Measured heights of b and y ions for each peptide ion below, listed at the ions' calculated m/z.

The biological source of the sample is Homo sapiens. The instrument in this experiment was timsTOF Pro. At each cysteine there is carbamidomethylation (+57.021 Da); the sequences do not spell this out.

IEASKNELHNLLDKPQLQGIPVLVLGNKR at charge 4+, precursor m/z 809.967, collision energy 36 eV
• 474.2783 → 28.8 "y4"
• 498.3217 → 74.0 "y9^2+"
• 554.8637 → 56.2 "y10^2+"
• 587.3624 → 31.5 "y5"
• 643.3409 → 100.0 "b6"
• 681.8724 → 46.6 "b12^2+"
• 686.4308 → 63.0 "y6"
• 772.3835 → 41.1 "b7"
• 799.5148 → 42.5 "y7"
• 995.6360 → 31.5 "y9"
• 1108.7201 → 93.2 "y10"
• 1121.6132 → 42.5 "b20^2+"
• 1293.8002 → 31.5 "y12"
• 1477.7645 → 12.3 "b13"

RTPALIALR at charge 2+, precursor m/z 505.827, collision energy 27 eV
• 539.3300 → 84.6 "b5"
• 585.4083 → 90.4 "y5"
• 652.4141 → 61.5 "b6"
• 723.4512 → 38.5 "b7"
• 753.4981 → 69.2 "y7"
• 836.5353 → 100.0 "b8"
• 854.5458 → 57.7 "y8"

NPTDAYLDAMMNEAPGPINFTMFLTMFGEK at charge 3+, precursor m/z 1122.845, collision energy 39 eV
• 276.1554 → 15.8 "y2"
• 333.1768 → 61.9 "y3"
• 480.2453 → 15.8 "y4"
• 499.2147 → 15.1 "b5"
• 611.2858 → 35.3 "y5"
• 662.2780 → 18.7 "b6"
• 712.3334 → 35.3 "y6"
• 775.3621 → 13.7 "b7"
• 825.4175 → 23.7 "y7"
• 838.4147 → 10.8 "y14^2+"
• 890.3890 → 51.1 "b8"
• 915.4519 → 100.0 "y16^2+"
• 950.9705 → 18.7 "y17^2+"
• 961.4261 → 13.7 "b9"
• 972.4859 → 34.5 "y8"
• 1092.4667 → 6.5 "b10"
• 1103.5264 → 27.3 "y9"
• 1138.0334 → 28.8 "y20^2+"
• 1204.5741 → 25.2 "y10"
• 1223.5071 → 34.5 "b11"
• 1296.5857 → 29.5 "y23^2+"
• 1353.1277 → 22.3 "y24^2+"
• 1465.6854 → 17.3 "y12"
• 1466.5927 → 35.3 "b13"
• 1537.6298 → 41.7 "b14"

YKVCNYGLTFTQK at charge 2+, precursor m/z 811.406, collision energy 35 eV
• 275.1714 → 43.0 "y2"
• 292.1656 → 30.2 "b2"
• 376.2191 → 66.3 "y3"
• 391.2340 → 66.3 "b3"
• 523.2875 → 100.0 "y4"
• 551.2646 → 37.2 "b4"
• 624.3351 → 62.8 "y5"
• 737.4192 → 31.4 "y6"
• 794.4407 → 73.2 "y7"
• 828.3709 → 20.9 "b6"
• 998.4764 → 48.8 "b8"
• 1071.5470 → 24.4 "y9"
• 1231.5776 → 39.5 "y10"
• 1246.5925 → 10.5 "b10"
• 1330.6460 → 55.8 "y11"

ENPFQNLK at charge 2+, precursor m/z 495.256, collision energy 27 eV
• 341.1456 → 57.3 "b3"
• 374.2398 → 41.7 "y3"
• 488.2140 → 45.6 "b4"
• 502.2984 → 47.6 "y4"
• 649.3668 → 35.9 "y5"
• 746.4196 → 100.0 "y6"
• 843.3995 → 35.9 "b7"

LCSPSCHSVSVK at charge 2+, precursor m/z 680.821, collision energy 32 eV
• 274.1220 → 94.3 "b2"
• 333.2133 → 69.8 "y3"
• 361.1540 → 69.8 "b3"
• 432.2816 → 88.7 "y4"
• 519.3137 → 37.7 "y5"
• 545.2388 → 77.3 "b5"
• 656.3726 → 69.8 "y6"
• 816.4033 → 18.9 "y7"
• 842.3284 → 86.8 "b7"
• 903.4353 → 96.2 "y8"
• 1000.4880 → 98.1 "y9"
• 1087.5200 → 49.0 "y10"
• 1115.4608 → 100.0 "b10"
• 1214.5293 → 49.0 "b11"
• 1247.5507 → 60.4 "y11"

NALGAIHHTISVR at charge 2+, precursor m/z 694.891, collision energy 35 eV
• 299.1714 → 63.2 "b3"
• 356.1928 → 17.6 "b4"
• 361.2194 → 42.4 "y3"
• 427.2299 → 18.4 "b5"
• 474.3035 → 21.6 "y4"
• 540.3140 → 55.2 "b6"
• 575.3511 → 32.8 "y5"
• 677.3729 → 82.4 "b7"
• 712.4100 → 100.0 "y6"
• 814.4318 → 28.0 "b8"
• 849.4689 → 48.0 "y7"
• 962.5530 → 17.6 "y8"
• 1028.5636 → 7.2 "b10"
• 1033.5901 → 52.8 "y9"
• 1090.6116 → 33.6 "y10"
• 1203.6957 → 39.2 "y11"
• 1214.6641 → 18.4 "b12"

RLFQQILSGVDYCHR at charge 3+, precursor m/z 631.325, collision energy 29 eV
• 270.1924 → 27.2 "b2"
• 312.1779 → 17.0 "y2"
• 337.1927 → 53.4 "b5^2+"
• 393.7347 → 60.7 "b6^2+"
• 417.2609 → 23.3 "b3"
• 425.1872 → 15.1 "y6^2+"
• 450.2767 → 4.4 "b7^2+"
• 453.6980 → 36.9 "y7^2+"
• 493.7927 → 38.8 "b8^2+"
• 497.2140 → 44.2 "y8^2+"
• 545.3195 → 10.7 "b4"
• 553.7560 → 19.9 "y9^2+"
• 610.2980 → 36.9 "y10^2+"
• 635.2719 → 16.5 "y4"
• 673.3781 → 100.0 "b5"
• 750.2988 → 74.8 "y5"
• 786.4621 → 41.7 "b6"
• 849.3672 → 27.7 "y6"
• 899.5461 → 4.4 "b7"
• 906.3887 → 11.2 "y7"
• 986.5782 → 22.8 "b8"
• 993.4207 → 26.7 "y8"
• 1043.5996 → 17.0 "b9"
• 1106.5048 → 24.3 "y9"
• 1142.6681 → 10.7 "b10"
• 1257.6949 → 9.7 "b11"

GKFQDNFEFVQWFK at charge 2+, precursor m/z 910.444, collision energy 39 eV
• 294.1812 → 48.1 "y2"
• 333.1921 → 35.2 "b3"
• 461.2507 → 16.7 "b4"
• 480.2605 → 59.3 "y3"
• 576.2776 → 92.6 "b5"
• 608.3191 → 53.7 "y4"
• 707.3875 → 53.7 "y5"
• 837.3890 → 77.8 "b7"
• 854.4559 → 90.7 "y6"
• 1113.5000 → 40.7 "b9"
• 1130.5669 → 22.2 "y8"
• 1212.5684 → 83.3 "b10"
• 1244.6099 → 100.0 "y9"
• 1340.6270 → 16.7 "b11"
• 1359.6368 → 57.4 "y10"
• 1487.6954 → 33.3 "y11"
• 1526.7063 → 20.4 "b12"
• 1673.7747 → 48.1 "b13"

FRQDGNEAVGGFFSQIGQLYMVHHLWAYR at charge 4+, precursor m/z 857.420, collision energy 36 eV
• 304.1768 → 71.6 "b2"
• 409.2194 → 50.0 "y3"
• 424.1883 → 50.0 "b7^2+"
• 459.7068 → 35.2 "b8^2+"
• 537.7518 → 69.3 "b10^2+"
• 547.2623 → 25.0 "b4"
• 566.2625 → 97.7 "b11^2+"
• 595.2987 → 26.1 "y4"
• 606.8084 → 65.9 "y9^2+"
• 639.7968 → 69.3 "b12^2+"
• 688.3400 → 58.0 "y10^2+"
• 708.3828 → 26.1 "y5"
• 713.3309 → 61.4 "b13^2+"
• 718.3267 → 50.0 "b6"
• 744.8821 → 25.0 "y11^2+"
• 837.4221 → 36.4 "y13^2+"
• 845.4417 → 28.4 "y6"
• 847.3693 → 11.4 "b7"
• 877.4183 → 100.0 "b16^2+"
• 893.9641 → 72.7 "y14^2+"
• 918.4064 → 65.9 "b8"
• 957.9934 → 38.6 "y15^2+"
• 1001.5095 → 96.6 "y16^2+"
• 1017.4749 → 63.6 "b9"
• 1074.4963 → 20.5 "b10"
• 1075.0437 → 97.7 "y17^2+"
• 1131.5178 → 27.3 "b11"
• 1148.5779 → 67.0 "y18^2+"
• 1173.5522 → 62.5 "b21^2+"
• 1177.0886 → 51.1 "y19^2+"
• 1205.5994 → 22.7 "y20^2+"
• 1212.6095 → 25.0 "y9"
• 1255.1335 → 50.0 "y21^2+"
• 1278.5862 → 33.0 "b12"
• 1375.6729 → 12.5 "y10"
• 1425.6545 → 27.3 "b13"
• 1512.6866 → 10.2 "b14"
• 1640.7452 → 10.2 "b15"

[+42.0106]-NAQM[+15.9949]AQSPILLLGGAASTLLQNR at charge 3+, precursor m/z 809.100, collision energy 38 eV
• 289.1619 → 19.4 "y2"
• 417.2205 → 68.4 "y3"
• 530.3045 → 68.4 "y4"
• 544.2964 → 76.5 "y11^2+"
• 600.8384 → 92.9 "y12^2+"
• 643.3886 → 52.1 "y5"
• 657.3804 → 94.9 "y13^2+"
• 744.4363 → 39.8 "y6"
• 831.4683 → 100.0 "y7"
• 902.5054 → 39.8 "y8"
• 973.5425 → 32.6 "y9"
• 1030.5640 → 23.5 "y10"
• 1087.5854 → 60.2 "y11"
• 1200.6696 → 9.2 "y12"